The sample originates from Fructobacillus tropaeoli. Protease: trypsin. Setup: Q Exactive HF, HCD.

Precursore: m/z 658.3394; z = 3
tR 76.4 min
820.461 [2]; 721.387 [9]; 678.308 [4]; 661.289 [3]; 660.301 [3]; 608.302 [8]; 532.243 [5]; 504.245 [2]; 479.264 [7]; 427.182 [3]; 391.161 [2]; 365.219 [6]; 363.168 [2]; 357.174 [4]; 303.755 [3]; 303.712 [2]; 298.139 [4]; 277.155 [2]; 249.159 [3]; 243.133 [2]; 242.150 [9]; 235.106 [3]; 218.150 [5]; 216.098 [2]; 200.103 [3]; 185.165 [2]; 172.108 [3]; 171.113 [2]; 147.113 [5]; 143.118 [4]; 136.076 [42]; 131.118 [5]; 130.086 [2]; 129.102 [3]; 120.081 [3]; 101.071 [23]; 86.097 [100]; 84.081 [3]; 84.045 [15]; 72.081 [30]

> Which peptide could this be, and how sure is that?
QSVEYAYLQAVLENFAK - 99%

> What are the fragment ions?
72.081: V immonium, 84.045: E-H2O immonium, 84.081: K-NH3 immonium, 86.097: L/I immonium, 101.071: a1, 120.081: F immonium, 129.102: y1-H2O, 130.086: y1-NH3, 136.076: Y immonium, 143.118: int. AV-CO, 147.113: y1, 171.113: int. AV, 172.108: int. QA-CO, 200.103: int. QA, 216.098: b2, 218.150: y2, 235.106: int. YA, 242.150: int. LQ, 243.133: int. LE, 249.159: int. YL-CO, 277.155: int. YL, 298.139: b3-NH3, 357.174: int. LEN, 365.219: y3, 391.161: int. ENF, 427.182: b4-NH3, 479.264: y4, 504.245: int. LENF, 608.302: y5, 660.301: b6-H2O, 661.289: b6-NH3, 678.308: b6, 721.387: y6, 820.461: y7

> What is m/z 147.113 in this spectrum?
The ion at m/z 147.113 is y1, corresponding to the last residue (K), charge 1+.

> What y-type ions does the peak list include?
y1, y2, y3, y4, y5, y6 and y7.